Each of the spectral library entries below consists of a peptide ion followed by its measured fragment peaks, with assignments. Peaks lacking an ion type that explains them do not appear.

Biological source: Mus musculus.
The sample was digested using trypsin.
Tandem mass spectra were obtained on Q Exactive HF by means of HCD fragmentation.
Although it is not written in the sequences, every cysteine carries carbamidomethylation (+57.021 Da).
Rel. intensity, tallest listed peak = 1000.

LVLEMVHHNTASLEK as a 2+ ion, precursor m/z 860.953
mz[129.102]=487 <y1-H2O>|mz[130.087]=267 <y1-NH3>|mz[147.112]=468 <y1>|mz[185.164]=985 <a2>|mz[201.124]=230 <internal SL>|mz[213.159]=1000 <b2>|mz[231.116]=103 <internal MV>|mz[243.134]=291 <internal LE>|mz[258.145]=284 <y2-H2O>|mz[276.156]=321 <y2>
mz[326.245]=243 <b3>|mz[374.177]=193 <internal LEM>|mz[389.242]=78 <y3>|mz[455.288]=250 <b4>|mz[473.243]=214 <internal VLEM>|mz[476.274]=216 <y4>|mz[586.324]=159 <b5>|mz[657.841]=206 <b12-H2O++>|mz[658.334]=83 <b12-NH3++>|mz[714.379]=109 <b13-H2O++>
mz[754.886]=304 <y13++>|mz[762.407]=252 <y7>|mz[822.460]=198 <b7>|mz[899.455]=611 <y8>|mz[1036.514]=569 <y9>|mz[1135.602]=245 <y10>|mz[1266.636]=206 <y11>|mz[1314.682]=95 <b12-H2O>|mz[1508.767]=189 <y13>
Confidence in the match: very high

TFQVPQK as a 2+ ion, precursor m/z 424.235
mz[120.081]=659 <imm F>|mz[129.102]=1000 <y1-H2O>|mz[130.086]=582 <y1-NH3>|mz[147.112]=623 <y1>|mz[221.128]=974 <a2>|mz[249.122]=100 <b2>|mz[258.145]=259 <y2-NH3>|mz[372.223]=933 <y3>|mz[471.292]=129 <y4>|mz[582.323]=125 <y5-NH3>
Confidence in the match: high

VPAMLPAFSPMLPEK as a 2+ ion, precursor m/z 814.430
mz[120.081]=391 <imm F>|mz[129.102]=355 <y1-H2O>|mz[130.086]=165 <y1-NH3>|mz[147.112]=271 <y1>|mz[169.133]=237 <a2>|mz[197.128]=318 <b2>|mz[268.165]=444 <b3>|mz[300.136]=873 <internal PAM>|mz[371.212]=225 <a4>|mz[373.206]=493 <y3>
mz[399.204]=357 <b4>|mz[403.196]=161 <internal PAFS>|mz[413.221]=442 <internal PAML>|mz[631.288]=153 <internal PAFSPM>|mz[714.382]=350 <y6>|mz[1116.572]=1000 <y10>|mz[1229.664]=148 <y11>
Confidence in the match: very high

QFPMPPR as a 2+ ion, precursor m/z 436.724
mz[120.081]=937 <imm F>|mz[158.092]=162 <y1-NH3>|mz[175.118]=1000 <y1>|mz[248.137]=298 <a2>|mz[352.196]=362 <y3-NH3>|mz[369.223]=736 <y3>|mz[500.264]=191 <y4>|mz[597.315]=976 <y5>
Confidence in the match: high